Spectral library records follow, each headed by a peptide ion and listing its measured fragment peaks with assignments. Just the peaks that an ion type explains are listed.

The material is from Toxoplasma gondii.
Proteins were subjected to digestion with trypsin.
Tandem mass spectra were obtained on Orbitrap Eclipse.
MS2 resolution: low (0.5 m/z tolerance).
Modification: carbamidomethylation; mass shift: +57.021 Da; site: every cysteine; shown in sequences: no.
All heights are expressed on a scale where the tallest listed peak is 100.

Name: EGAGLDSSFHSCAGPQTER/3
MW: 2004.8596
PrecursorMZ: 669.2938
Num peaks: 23
110.07 8 H immonium
175.16 9 y1
187.05 16 b2
240.13 11 b3-H2O
258.04 11 b3
297.17 24 b4-H2O
410.27 11 b5-H2O
562.87 8 y10-H2O++
572.00 27 y10++
630.43 9 y5
645.52 16 y11++
660.60 10 b13++
687.43 20 y6
688.58 12 y6 13C
732.63 44 y13++
758.49 9 y7
790.13 100 y14++
846.75 23 y15++
875.23 39 y16++
918.50 16 y8
1005.52 30 y9
1006.52 22 y9 13C
1142.63 10 y10
Chance of being right: 0.99